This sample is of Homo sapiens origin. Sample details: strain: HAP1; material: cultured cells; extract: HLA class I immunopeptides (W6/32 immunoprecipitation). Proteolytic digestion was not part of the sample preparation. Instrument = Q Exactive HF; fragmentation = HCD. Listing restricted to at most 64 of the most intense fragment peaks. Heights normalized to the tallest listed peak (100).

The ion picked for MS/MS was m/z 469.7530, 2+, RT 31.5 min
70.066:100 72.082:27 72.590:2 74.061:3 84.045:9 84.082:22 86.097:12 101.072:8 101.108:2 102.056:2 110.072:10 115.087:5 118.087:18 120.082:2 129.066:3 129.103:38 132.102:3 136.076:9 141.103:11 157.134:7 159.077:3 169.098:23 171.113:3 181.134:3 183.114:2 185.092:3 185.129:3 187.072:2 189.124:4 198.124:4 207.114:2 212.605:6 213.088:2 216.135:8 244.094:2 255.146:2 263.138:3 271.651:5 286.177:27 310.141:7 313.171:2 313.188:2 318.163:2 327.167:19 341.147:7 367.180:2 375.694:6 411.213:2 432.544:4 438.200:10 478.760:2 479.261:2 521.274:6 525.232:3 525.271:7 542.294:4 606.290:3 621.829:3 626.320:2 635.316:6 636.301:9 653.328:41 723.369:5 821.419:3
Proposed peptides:
- KSPPDQPAV (99%)
Precursor mass error: +4.8 ppm
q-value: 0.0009
Protein: Alpha-adducin (ADD1, P35611)
Residues: 599-607
Order not fixed by the main ion series: K1-S2, P4-D5
Fragment matches:
* 70.066 = imm. P
* 72.082 = imm. V
* 84.045 = imm. Q-NH3
* 84.082 = imm. K-NH3
* 101.072 = imm. Q
* 101.108 = a1
* 118.087 = y1
* 141.103 = PA-CO internal
* 169.098 = PA internal
* 171.113 = y2-H2O
* 185.092 = SP internal
* 189.124 = y2
* 198.124 = b2-H2O
* 213.088 = PD internal
* 216.135 = b2
* 244.094 = DQ internal
* 263.138 = b5 2+
* 286.177 = y3
* 310.141 = PPD internal
* 313.188 = b3
* 318.163 = b6-H2O 2+
* 327.167 = b6 2+
* 341.147 = PDQ internal
* 367.180 = b7-NH3 2+
* 375.694 = b7 2+
* 411.213 = b8 2+
* 438.200 = PPDQ internal
* 525.271 = b5
* 606.290 = PPDQPA internal
* 626.320 = y6
* 635.316 = b6-H2O
* 636.301 = b6-NH3
* 653.328 = b6
* 723.369 = y7
* 821.419 = b8